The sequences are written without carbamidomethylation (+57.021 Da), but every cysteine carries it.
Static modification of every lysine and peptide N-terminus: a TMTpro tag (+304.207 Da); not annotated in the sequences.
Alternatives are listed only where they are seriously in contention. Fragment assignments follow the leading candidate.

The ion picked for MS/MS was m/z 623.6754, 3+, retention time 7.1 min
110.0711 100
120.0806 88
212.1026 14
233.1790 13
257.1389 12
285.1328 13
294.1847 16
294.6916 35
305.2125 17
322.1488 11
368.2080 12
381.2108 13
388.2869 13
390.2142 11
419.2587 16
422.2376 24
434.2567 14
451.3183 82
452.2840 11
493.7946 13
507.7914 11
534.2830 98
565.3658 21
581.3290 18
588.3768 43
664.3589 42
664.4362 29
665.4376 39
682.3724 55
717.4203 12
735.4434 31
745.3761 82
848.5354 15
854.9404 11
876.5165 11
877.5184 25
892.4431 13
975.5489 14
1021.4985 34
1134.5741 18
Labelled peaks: {"451.3183": "y1 +K", "588.3768": "y2 +H", "294.6916": "y2++", "735.4434": "y3 +F", "848.5354": "y4 +I", "419.2587": "b1 +N", "534.2830": "b2 +D", "745.3761": "b4 +PN", "892.4431": "b5 +F", "1021.4985": "b6 +E", "1134.5741": "b7 +I", "212.1026": "int PN", "257.1389": "int FH-CO", "285.1328": "int FH", "110.0711": "imm H", "120.0806": "imm F", "305.2125": "whole tag"}
Best hit: NDPNFEIFHK (almost certain, 99%)
PTMs: only the fixed ones
Chemical formula: C74[13C]14H131N17[15N]4O23
Calculated monoisotopic mass: 1868.0078 Da
Intensity explained: 62%
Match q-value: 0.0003
Organism: Homo sapiens
Precursor neutral mass: 1868.004 Da
Order taken from the database: P3-N4

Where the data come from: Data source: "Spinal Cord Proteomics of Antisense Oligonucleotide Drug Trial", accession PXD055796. The sample analysed here came from Homo sapiens. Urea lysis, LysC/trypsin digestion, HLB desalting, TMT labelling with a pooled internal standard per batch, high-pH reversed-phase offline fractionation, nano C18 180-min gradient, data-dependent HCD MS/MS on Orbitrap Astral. Sample details: run type: fraction series; material: spinal cord tissue; extract: high-pH reversed-phase peptide fraction; fraction: 87. The peptides result from digestion with trypsin. Acquisition details: instrument Orbitrap Astral, fragmentation HCD.